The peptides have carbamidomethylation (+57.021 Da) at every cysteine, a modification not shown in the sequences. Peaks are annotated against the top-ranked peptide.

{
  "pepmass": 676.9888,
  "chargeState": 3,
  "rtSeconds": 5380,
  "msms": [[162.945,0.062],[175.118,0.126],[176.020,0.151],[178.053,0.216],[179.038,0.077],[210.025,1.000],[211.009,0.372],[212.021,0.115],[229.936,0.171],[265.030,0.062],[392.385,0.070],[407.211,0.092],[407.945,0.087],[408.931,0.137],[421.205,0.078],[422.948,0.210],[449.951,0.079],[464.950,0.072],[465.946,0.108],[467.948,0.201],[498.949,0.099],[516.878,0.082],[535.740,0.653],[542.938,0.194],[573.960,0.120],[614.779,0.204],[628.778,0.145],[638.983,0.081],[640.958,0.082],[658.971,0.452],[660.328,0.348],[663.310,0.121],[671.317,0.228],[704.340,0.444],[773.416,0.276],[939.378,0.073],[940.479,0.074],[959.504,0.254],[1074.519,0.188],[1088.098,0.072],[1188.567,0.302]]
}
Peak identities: y1 at 175.12; y5 at 660.33; y6 at 773.42; y7 at 959.50; y8 at 1074.52; y9 at 1188.57; y10^2 at 663.31; b6 at 704.34; b7^2 at 421.21; b9^2 at 535.74; b10^2 at 628.78; precursor-NH3^3 at 671.32
Peptide call: MRSETVHNDWIEENLR
P(correct): 0.90
Mods: none; Molecular formula: C85H133N27O29S; Cleavages seen: 7 of 15; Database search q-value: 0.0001; Measured neutral mass: 2027.945 Da

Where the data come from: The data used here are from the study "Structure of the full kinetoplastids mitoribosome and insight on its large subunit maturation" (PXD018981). Species listed for the study: Leishmania tarentolae and Trypanosoma cruzi cruzi. The enzyme used for digestion was trypsin. Spectra from Q Exactive.